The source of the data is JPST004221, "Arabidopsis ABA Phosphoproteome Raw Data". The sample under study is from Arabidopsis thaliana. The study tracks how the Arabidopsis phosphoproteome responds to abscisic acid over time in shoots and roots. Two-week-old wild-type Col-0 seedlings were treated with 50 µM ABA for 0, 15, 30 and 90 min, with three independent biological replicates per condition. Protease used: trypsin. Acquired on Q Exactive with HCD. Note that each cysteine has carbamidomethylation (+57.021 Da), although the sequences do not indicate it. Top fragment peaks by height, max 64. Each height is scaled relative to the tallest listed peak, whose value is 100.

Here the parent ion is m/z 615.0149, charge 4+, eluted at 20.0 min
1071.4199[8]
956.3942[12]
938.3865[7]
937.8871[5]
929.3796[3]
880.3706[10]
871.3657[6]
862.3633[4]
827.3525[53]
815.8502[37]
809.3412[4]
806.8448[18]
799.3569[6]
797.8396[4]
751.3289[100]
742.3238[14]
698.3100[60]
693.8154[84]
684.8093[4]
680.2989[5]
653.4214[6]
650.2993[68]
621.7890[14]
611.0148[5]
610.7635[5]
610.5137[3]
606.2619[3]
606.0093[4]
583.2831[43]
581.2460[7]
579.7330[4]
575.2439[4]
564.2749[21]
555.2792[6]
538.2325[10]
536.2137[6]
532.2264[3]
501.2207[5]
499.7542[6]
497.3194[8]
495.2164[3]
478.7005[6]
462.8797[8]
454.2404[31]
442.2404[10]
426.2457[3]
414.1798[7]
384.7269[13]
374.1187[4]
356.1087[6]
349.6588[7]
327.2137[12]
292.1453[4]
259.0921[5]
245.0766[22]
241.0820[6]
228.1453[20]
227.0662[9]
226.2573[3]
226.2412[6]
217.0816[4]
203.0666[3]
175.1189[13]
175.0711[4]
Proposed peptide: RAPEEDEEDSGDEDDDRPPKR [near certain]
Theoretical neutral mass: 2456.0324 Da; Precursor error: -0.8 ppm; Observed mass: 2456.030 Da; Residues whose order the peaks leave open: R1-A2, P3-E4, P18-K20
Labelled peaks: [(175.0711, "internal DS-CO"), (175.1189, "y1"), (203.0666, "internal DS"), (217.0816, "internal ED-CO"), (227.0662, "internal ED-H2O"), (228.1453, "b2"), (241.0820, "internal EE-H2O"), (245.0766, "internal ED"), (259.0921, "internal EE"), (292.1453, "b5++"), (327.2137, "y5++"), (349.6588, "b6++"), (356.1087, "internal EED-H2O"), (374.1187, "internal EED"), (384.7269, "y6++"), (414.1798, "b7++"), (426.2457, "a4"), (442.2404, "y7++"), (454.2404, "b4"), (462.8797, "y12+++"), (478.7005, "b8++"), (497.3194, "y4"), (499.7542, "y8++"), (501.2207, "y13+++"), (536.2137, "b9++"), (564.2749, "y9++"), (579.7330, "b10++"), (583.2831, "b5"), (610.5137, "p-H2O++++"), (610.7635, "p-NH3++++"), (611.0148, "p-NH3++++ 13C"), (621.7890, "y10++"), (650.2993, "y11++"), (653.4214, "y5"), (680.2989, "b6-H2O"), (684.8093, "y12-H2O++"), (693.8154, "y12++"), (698.3100, "b6"), (742.3238, "y13-H2O++"), (751.3289, "y13++"), (799.3569, "a7"), (806.8448, "y14-H2O++"), (809.3412, "b7-H2O"), (815.8502, "y14++"), (827.3525, "b7"), (871.3657, "y15-H2O++"), (880.3706, "y15++"), (929.3796, "y16-NH3++"), (937.8871, "y16++"), (938.3865, "b8-H2O"), (956.3942, "b8"), (1071.4199, "b9")]